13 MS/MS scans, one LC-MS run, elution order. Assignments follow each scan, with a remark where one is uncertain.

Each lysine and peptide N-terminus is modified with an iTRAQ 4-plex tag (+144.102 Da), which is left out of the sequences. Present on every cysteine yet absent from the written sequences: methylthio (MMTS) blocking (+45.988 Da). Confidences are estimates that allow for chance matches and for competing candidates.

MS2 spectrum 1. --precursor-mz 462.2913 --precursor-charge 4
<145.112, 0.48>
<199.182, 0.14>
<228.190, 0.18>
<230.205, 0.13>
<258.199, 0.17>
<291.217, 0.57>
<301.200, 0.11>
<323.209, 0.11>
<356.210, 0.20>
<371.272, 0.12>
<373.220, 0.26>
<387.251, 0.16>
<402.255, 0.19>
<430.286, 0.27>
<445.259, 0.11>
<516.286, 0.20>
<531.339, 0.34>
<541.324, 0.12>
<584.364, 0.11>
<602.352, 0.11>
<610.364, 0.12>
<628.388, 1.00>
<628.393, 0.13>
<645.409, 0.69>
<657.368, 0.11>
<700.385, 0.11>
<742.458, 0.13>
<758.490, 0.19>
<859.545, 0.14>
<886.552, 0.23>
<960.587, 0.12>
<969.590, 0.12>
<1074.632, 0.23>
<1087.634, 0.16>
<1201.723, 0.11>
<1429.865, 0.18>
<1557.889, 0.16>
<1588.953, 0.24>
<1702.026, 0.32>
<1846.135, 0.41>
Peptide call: LIEKNTTIPTRK, firm, 99%
Formula: C74[13C]9H148N21[15N]3O22; Monoisotopic mass: 1845.1413 Da; Explained intensity: 57%; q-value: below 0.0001; From protein: Chaperone protein DnaK (dnaK, B5ENA3); Residues: 411-422
Peak annotations: 628.388 = y4-NH3, 645.409 = y4, 291.217 = y1, 1846.135 = prec, 531.339 = y3-NH3, 430.286 = y2-NH3, 1588.953 = y11, 886.552 = b5, 1074.632 = y8, 516.286 = int(EKN), 758.490 = y5, 859.545 = y6, 371.272 = b2, 960.587 = y7, 969.590 = b6-H2O, 1201.723 = b8, 323.209 = y4^2+

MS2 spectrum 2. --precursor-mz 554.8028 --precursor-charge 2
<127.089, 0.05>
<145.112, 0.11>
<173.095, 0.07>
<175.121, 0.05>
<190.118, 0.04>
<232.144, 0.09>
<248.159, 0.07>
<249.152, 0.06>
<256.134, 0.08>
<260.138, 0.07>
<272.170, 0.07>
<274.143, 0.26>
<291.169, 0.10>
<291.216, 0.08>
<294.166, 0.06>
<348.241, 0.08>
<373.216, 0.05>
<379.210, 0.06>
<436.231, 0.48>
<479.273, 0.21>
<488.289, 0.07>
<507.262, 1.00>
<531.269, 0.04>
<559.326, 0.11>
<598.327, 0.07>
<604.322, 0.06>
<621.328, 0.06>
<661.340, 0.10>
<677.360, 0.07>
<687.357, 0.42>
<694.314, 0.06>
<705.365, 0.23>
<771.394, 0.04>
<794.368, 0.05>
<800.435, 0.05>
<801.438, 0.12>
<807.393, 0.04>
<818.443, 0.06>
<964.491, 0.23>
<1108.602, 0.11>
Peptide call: YLEAIAER, good, 90%
Formula: C47[13C]3H81N12[15N]O15; Monoisotopic mass: 1107.6046 Da; Explained intensity: 7%; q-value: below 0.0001; From protein: Adenylosuccinate synthetase (purA, P52151); Residues: 398-405
Peak annotations: 145.112 = tag ion, 559.326 = y5, 488.289 = y4, 175.121 = y1

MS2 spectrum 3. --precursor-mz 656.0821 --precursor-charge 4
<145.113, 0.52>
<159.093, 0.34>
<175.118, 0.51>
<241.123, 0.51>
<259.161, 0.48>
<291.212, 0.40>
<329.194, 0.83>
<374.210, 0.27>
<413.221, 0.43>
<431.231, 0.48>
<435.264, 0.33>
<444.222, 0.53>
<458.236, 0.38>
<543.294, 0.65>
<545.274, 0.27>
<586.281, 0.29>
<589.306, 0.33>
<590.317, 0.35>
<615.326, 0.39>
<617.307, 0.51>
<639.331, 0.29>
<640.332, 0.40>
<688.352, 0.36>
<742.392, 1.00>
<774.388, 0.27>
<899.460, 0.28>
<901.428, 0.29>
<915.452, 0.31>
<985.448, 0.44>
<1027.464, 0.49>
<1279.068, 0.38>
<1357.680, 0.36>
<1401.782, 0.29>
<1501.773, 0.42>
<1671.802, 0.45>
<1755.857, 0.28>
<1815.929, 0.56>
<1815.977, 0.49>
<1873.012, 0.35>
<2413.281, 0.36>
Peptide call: AASGWIGRGEKELGDGAAVDAM(ox)R, good, 90%
Formula: C105[13C]6H181N33[15N]2O36S; Monoisotopic mass: 2620.3271 Da; Explained intensity: 30%; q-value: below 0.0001; From protein: Fructose-1,6-bisphosphatase (glpX, A0A2W1K1G0); Residues: 21-43
Peak annotations: 329.194 = y3-CH4SO, 444.222 = int(SGWI), 617.307 = b5, 175.118 = y1, 1815.977 = b15, 431.231 = b4, 413.221 = b4-H2O, 1873.012 = b16, 159.093 = W immonium, 1401.782 = b11, 374.210 = b3

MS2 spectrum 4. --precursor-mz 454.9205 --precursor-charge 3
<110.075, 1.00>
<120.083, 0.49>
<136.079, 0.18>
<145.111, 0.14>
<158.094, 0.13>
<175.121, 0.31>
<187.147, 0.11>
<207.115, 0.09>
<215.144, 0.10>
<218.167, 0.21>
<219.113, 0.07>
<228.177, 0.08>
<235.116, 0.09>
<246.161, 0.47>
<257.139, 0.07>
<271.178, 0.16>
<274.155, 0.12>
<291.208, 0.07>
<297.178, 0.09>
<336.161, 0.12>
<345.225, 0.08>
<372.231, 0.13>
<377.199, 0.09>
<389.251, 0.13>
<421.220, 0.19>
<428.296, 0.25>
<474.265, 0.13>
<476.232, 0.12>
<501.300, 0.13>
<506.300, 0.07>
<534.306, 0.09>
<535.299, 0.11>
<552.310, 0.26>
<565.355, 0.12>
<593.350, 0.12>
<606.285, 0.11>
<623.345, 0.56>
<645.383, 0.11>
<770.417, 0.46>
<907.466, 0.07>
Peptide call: TPLHFAYTLR, firm, 99%
Formula: C62[13C]3H99N16[15N]O15; Monoisotopic mass: 1361.7578 Da; Explained intensity: 56%; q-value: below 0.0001; From protein: Glucans biosynthesis protein G (DN052_02200, A0A2W1KJE1); Residues: 388-397
Peak annotations: 623.345 = y5, 120.083 = F immonium, 246.161 = b1, 770.417 = y6, 175.121 = y1, 552.310 = y4, 428.296 = a3, 136.079 = Y immonium, 271.178 = y2-NH3, 372.231 = y3-NH3, 389.251 = y3, 158.094 = y1-NH3, 593.350 = b4, 565.355 = a4, 297.178 = b4^2+, 534.306 = y4-H2O, 377.199 = y6-NH3^2+, 907.466 = y7, 219.113 = int(FA)

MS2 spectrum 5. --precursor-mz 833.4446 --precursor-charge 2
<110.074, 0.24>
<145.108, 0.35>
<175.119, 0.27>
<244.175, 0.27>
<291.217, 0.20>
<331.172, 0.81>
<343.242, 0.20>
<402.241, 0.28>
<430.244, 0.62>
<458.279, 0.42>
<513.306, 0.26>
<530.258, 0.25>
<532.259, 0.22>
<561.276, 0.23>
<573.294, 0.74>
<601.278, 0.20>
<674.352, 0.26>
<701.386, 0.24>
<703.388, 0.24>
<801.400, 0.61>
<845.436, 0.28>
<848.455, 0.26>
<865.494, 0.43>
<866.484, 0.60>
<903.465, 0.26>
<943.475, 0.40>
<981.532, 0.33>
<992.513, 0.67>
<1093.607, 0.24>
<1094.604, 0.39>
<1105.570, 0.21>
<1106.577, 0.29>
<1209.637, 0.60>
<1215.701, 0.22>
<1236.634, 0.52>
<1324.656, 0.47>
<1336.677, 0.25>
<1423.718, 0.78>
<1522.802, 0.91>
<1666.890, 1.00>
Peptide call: VVDDLDAAIAHINR, firm, 99%
Formula: C69[13C]3H120N21[15N]O23; Monoisotopic mass: 1664.8968 Da; Explained intensity: 25%; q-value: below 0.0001; From protein: Gamma-glutamyl phosphate reductase (proA, A0A2W1KJN2); Residues: 323-336
Peak annotations: 573.294 = b4, 801.400 = b6, 865.494 = y8, 943.475 = b8, 145.108 = tag ion, 402.241 = y3, 244.175 = b1, 175.119 = y1, 848.455 = y8-NH3, 1093.607 = y10, 343.242 = b2

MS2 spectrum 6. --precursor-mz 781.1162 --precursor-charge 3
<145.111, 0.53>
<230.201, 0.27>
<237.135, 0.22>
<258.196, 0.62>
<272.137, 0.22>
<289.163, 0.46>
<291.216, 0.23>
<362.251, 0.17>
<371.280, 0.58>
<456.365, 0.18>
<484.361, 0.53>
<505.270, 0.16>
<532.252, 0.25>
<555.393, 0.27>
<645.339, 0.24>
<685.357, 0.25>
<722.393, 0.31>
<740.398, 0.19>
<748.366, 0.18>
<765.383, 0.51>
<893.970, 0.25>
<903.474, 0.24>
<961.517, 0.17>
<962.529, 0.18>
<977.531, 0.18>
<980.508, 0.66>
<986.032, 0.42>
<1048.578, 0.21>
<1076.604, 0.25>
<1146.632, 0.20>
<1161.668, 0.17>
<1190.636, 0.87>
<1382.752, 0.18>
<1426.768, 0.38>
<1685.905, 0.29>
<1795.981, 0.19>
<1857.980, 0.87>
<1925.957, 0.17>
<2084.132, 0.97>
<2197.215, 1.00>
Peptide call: LLLATGGQPRPLPTPPGLENR, firm, 99%
Formula: C102[13C]3H177N30[15N]O29; Monoisotopic mass: 2340.3399 Da; Explained intensity: 64%; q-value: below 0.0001; From protein: Pyridine nucleotide-disulfide oxidoreductase (DN052_02685, A0A2W1K510); Residues: 105-125
Peak annotations: 2084.132 = y20, 1190.636 = y11, 1857.980 = y18, 980.508 = y9, 258.196 = b1, 371.280 = b2, 484.361 = b3, 765.383 = y7-NH3, 289.163 = y2, 986.032 = y19^2+, 1426.768 = y13-NH3, 722.393 = y13^2+, 1685.905 = y16, 555.393 = b4, 230.201 = a1, 685.357 = y6, 893.970 = y17^2+, 272.137 = y2-NH3, 456.365 = a3, 977.531 = y19-NH3^2+

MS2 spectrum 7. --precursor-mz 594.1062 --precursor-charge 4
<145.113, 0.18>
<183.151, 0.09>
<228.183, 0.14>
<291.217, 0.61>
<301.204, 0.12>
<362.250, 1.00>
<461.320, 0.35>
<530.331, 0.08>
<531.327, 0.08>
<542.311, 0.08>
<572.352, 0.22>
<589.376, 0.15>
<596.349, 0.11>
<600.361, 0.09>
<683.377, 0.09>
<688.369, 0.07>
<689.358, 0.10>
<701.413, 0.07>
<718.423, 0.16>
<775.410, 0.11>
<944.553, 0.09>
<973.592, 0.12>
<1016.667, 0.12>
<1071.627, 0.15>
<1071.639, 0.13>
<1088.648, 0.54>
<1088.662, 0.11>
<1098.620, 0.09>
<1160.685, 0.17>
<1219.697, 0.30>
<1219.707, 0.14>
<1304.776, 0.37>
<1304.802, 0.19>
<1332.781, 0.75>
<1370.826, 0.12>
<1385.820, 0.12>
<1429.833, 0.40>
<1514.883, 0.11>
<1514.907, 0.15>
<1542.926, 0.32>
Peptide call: KISSIRDMLPILEQVAK, firm, 99%
Formula: C98[13C]9H189N26[15N]3O28S; Monoisotopic mass: 2372.4191 Da; Explained intensity: 54%; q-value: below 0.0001; From protein: Chaperonin GroEL (groEL, B5EN19); Residues: 226-242
Peak annotations: 362.250 = y2, 1332.781 = b9, 291.217 = y1, 1429.833 = b10, 461.320 = y3, 1542.926 = b11, 572.352 = y4-NH3, 1304.802 = a9, 718.423 = y5, 589.376 = y4, 1219.707 = b8, 1071.639 = b7-NH3, 1088.662 = b7

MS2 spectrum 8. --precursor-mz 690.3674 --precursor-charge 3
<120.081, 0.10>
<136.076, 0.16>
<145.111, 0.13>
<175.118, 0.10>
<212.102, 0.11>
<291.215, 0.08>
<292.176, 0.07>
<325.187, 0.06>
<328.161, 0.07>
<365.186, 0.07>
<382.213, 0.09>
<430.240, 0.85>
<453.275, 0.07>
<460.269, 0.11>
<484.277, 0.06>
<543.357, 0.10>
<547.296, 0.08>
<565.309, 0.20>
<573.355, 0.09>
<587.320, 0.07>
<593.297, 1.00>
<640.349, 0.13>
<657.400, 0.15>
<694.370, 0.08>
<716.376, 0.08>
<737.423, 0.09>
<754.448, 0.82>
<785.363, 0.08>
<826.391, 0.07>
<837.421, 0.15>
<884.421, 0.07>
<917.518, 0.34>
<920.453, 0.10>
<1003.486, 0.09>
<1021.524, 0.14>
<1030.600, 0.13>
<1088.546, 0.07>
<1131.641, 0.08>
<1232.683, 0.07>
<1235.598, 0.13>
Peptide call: VADYPFTTLYPNLGVVR, firm, 99%
Formula: C95[13C]3H149N22[15N]O26; Monoisotopic mass: 2068.1115 Da; Explained intensity: 74%; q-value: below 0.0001; From protein: GTPase Obg (obg, B5ELU2); Residues: 186-202
Peak annotations: 593.297 = b4, 430.240 = b3, 754.448 = y7, 917.518 = y8, 565.309 = a4, 136.076 = Y immonium, 657.400 = y6, 837.421 = b6, 1021.524 = b8-H2O, 1030.600 = y9, 212.102 = int(PN), 543.357 = y5, 920.453 = b7-H2O, 175.118 = y1, 120.081 = F immonium, 737.423 = y7-NH3, 1131.641 = y10, 547.296 = y14^3+, 1232.683 = y11, 325.187 = int(PNL)

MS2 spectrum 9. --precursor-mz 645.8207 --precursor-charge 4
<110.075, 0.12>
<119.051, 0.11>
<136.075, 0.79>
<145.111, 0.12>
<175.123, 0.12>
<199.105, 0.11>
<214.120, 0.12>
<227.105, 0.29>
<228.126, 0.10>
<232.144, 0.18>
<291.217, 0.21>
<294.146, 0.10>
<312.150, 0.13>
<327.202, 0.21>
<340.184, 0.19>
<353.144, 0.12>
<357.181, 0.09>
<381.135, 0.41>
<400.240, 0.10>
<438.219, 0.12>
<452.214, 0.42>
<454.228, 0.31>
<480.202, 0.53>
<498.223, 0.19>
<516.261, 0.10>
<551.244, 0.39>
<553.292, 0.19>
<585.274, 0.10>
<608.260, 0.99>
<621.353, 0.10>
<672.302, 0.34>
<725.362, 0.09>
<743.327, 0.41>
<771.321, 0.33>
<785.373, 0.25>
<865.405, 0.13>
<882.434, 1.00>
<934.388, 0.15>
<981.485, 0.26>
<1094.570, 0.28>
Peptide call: SCVAGYYPELNVLVPLSSHADR, good, 90%
Formula: C111[13C]3H178N29[15N]O34S2; Monoisotopic mass: 2579.2634 Da; Explained intensity: 75%; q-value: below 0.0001; From protein: CbbBc protein (DN052_07920, A0A2W1K411); Residues: 713-734
Peak annotations: 882.434 = y8, 608.260 = b5, 136.075 = Y immonium, 480.202 = b3, 452.214 = a3, 743.327 = a6, 381.135 = b2, 551.244 = b4, 672.302 = y6, 771.321 = b6, 454.228 = int(PELN), 1094.570 = y10, 785.373 = y7, 327.202 = int(LNV), 553.292 = int(PELNV), 340.184 = int(PEL), 232.144 = b1, 934.388 = b7, 865.405 = y8-NH3, 353.144 = a2, 585.274 = y5

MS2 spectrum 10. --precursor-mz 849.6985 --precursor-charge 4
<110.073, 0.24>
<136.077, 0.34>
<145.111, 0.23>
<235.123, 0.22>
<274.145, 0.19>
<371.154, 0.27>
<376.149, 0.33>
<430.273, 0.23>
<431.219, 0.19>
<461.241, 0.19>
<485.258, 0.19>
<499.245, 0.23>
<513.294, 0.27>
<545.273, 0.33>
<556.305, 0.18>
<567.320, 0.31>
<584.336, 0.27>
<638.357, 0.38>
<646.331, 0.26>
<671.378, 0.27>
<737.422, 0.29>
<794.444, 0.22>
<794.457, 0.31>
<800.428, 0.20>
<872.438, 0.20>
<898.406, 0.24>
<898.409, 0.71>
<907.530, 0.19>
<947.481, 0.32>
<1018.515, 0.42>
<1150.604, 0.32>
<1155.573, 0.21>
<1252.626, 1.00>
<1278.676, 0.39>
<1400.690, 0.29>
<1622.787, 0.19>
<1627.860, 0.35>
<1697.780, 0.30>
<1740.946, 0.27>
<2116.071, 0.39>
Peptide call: WVDTHDVLAVPYDIPIPGYRNEVVNTLR, tentative, 60% or something unlisted, tentative, 40%
Peak annotations: 898.409 = b6, 2116.071 = y18, 1627.860 = y14, 136.077 = Y immonium, 545.273 = b3, 1400.690 = y12-NH3, 1740.946 = y15, 584.336 = y5-H2O, 646.331 = b4, 499.245 = b7^2+, 800.428 = y21^3+, 431.219 = int(AVPY)

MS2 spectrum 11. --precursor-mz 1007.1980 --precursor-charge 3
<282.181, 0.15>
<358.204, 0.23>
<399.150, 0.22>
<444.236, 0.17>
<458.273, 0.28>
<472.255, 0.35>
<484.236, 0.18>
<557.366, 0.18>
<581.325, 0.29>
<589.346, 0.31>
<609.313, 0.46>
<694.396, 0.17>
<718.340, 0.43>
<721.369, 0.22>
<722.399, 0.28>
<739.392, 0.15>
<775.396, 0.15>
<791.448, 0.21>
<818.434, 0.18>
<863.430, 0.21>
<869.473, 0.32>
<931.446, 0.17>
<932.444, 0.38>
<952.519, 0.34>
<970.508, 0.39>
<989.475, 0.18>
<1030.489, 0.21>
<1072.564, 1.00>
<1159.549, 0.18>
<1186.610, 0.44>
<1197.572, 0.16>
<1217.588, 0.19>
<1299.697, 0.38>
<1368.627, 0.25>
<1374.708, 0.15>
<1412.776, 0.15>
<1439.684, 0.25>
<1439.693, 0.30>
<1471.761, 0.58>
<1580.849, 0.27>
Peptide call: QAQHLFTPDADAPALLNPLSADLAVMR, good, 90%
Formula: C131[13C]3H215N36[15N]O40S; Monoisotopic mass: 3018.5719 Da; Explained intensity: 50%; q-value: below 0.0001; From protein: Phenylalanine--tRNA ligase beta subunit (pheT, A0A2W1K233); Residues: 529-555
Peak annotations: 1072.564 = y10, 609.313 = b4, 1186.610 = y11, 970.508 = b7, 1299.697 = y12, 472.255 = b3, 952.519 = b7-H2O, 869.473 = b6, 589.346 = y5, 1439.693 = b12, 722.399 = b5, 1580.849 = y15, 1368.627 = b11, 484.236 = int(PLSAD), 1412.776 = y13, 775.396 = y7

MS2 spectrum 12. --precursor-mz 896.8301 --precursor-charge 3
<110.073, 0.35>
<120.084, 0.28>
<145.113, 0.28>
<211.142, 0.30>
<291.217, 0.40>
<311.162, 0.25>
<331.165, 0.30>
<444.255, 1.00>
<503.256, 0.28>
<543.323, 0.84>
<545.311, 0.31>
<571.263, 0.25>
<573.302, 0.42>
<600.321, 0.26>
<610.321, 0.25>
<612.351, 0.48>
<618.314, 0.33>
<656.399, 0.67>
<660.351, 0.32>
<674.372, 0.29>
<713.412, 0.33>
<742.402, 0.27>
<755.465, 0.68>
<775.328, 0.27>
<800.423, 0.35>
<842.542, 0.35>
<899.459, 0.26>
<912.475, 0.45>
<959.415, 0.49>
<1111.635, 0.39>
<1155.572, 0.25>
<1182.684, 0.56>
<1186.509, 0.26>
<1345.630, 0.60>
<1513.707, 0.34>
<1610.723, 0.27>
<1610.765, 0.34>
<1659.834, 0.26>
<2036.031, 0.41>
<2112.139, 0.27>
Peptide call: LADVLVPLLPPAPAAFPEDQVTDR, good, 90%
Formula: C121[13C]3H198N29[15N]O36; Monoisotopic mass: 2687.4656 Da; Explained intensity: 35%; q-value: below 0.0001; From protein: GTPase Era (era, B7J9K2); Residues: 171-194
Peak annotations: 444.255 = b3, 543.323 = b4, 755.465 = b6, 656.399 = b5, 1345.630 = y12, 959.415 = y8, 1513.707 = y14, 1610.765 = y15, 618.314 = y5

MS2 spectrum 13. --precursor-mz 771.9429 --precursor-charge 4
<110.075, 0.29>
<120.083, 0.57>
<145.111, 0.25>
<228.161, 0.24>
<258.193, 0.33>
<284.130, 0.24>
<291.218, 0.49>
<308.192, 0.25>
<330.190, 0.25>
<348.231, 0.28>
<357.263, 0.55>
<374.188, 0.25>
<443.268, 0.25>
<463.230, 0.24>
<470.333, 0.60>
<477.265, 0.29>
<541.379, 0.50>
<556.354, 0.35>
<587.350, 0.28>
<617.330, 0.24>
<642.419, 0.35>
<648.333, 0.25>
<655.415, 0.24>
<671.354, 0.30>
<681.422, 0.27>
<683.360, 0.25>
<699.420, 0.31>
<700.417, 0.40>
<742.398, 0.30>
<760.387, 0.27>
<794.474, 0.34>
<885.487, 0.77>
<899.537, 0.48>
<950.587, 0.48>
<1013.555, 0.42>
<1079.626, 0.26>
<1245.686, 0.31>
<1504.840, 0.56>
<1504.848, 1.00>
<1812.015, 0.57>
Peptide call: LVLATGAENFIPPIPGTGLEGVFSIRK, good, 90%
Formula: C138[13C]6H234N34[15N]2O38; Monoisotopic mass: 3083.7627 Da; Explained intensity: 41%; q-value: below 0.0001; From protein: NAD(P)/FAD-dependent oxidoreductase (DN052_00415, A0A2W1KGR2); Residues: 103-129
Peak annotations: 1504.848 = y13, 120.083 = F immonium, 1812.015 = y16, 357.263 = b2, 541.379 = b4, 291.218 = y1, 899.537 = b8, 950.587 = y7, 1013.555 = b9, 642.419 = b5, 258.193 = b1, 1079.626 = y8

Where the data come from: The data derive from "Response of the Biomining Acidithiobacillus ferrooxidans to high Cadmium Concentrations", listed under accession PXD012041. Sample source (organism): Acidithiobacillus ferrooxidans ATCC 53993. The sample: strain: ATCC 53993; material: cells; itraq mix: control (114), adapted to 100 mM CdSO4 (115), 60 min shock in 75 mM CdSO4 (116). The sample was digested using trypsin. The data come from TripleTOF 5600.